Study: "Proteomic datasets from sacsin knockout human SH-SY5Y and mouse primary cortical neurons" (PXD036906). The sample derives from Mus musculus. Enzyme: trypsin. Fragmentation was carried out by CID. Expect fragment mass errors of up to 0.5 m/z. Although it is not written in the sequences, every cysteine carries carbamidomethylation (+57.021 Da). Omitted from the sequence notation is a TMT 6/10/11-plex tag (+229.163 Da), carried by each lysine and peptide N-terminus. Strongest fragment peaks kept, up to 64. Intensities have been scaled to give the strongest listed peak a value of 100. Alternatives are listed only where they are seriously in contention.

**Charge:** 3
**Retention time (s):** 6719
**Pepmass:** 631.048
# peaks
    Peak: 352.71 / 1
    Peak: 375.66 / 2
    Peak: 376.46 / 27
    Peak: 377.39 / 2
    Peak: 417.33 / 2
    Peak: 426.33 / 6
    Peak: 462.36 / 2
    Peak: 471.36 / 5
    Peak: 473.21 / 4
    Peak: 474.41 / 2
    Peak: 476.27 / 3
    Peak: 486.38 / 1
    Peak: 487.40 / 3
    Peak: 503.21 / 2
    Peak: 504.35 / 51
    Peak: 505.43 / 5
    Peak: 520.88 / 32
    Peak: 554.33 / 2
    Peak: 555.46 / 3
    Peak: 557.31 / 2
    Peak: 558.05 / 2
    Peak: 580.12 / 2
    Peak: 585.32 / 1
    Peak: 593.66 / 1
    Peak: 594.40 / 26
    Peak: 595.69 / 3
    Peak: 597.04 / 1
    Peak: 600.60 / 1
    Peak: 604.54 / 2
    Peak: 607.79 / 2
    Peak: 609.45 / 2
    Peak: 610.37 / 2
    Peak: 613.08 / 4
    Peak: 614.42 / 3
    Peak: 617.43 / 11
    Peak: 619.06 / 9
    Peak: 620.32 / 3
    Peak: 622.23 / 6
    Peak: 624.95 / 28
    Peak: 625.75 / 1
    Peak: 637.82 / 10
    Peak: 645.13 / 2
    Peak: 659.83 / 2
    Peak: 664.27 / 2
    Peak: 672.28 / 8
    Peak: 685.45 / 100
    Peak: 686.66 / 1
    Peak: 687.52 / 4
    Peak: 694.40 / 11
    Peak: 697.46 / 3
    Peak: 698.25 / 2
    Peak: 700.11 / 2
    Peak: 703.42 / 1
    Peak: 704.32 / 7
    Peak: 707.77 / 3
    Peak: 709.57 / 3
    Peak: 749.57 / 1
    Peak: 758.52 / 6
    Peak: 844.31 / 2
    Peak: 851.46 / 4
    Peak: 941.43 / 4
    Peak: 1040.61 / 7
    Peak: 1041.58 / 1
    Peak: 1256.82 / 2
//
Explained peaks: b11-H2O^2 (685.45), y2 (504.35), b8^2 (520.88), precursor-H2O^3 (624.95), y1 (376.46), b9^2 (594.40), b11^2 (694.40), y3 (617.43), b10^2 (637.82), b4 (672.28), y4 (704.32), b8 (1040.61), y5^2 (426.33), b12^2 (758.52), y2 iso1 (505.43), b7^2 (471.36), b7 (941.43), y5 (851.46), y1 iso1 (377.39), b7-H2O^2 (462.36), b8 iso1 (1041.58)
Peptide: LESLPTAVFSLQK [99%]
Mods: only the fixed ones; Molecular formula: C82[13C]8H149N17[15N]2O24; From protein: Volume-regulated anion channel subunit LRRC8D (Lrrc8d, Q8BGR2); Organism: Mus musculus; Neutral mass: 1890.122 Da